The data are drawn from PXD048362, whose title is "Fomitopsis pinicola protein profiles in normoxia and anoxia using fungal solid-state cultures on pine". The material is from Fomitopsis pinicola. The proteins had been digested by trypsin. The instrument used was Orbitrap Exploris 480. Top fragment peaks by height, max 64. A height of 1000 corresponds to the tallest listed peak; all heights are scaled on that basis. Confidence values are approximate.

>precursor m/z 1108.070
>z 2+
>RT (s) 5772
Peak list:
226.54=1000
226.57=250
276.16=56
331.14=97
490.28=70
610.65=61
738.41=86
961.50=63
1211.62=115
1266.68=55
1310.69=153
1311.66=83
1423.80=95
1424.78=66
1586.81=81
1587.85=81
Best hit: WGSVGAAYIVESTGVFTTIEK
How sure: 0.90
Modifications: none; Monoisotopic mass: 2214.1208 Da; Share of listed intensity explained: 27%; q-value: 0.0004; Precursor neutral mass: 2214.125 Da; Stretches of unproven order: W1-S3, V4-A7, Y8-I9, E11-V15, F16-T17, T18-I19, E20-K21
Peak identities:
mz,ion
276.16,y2+
331.14,b3+
490.28,y4+
738.41,y6+
1211.62,y11+
1310.69,y12+
1586.81,y14+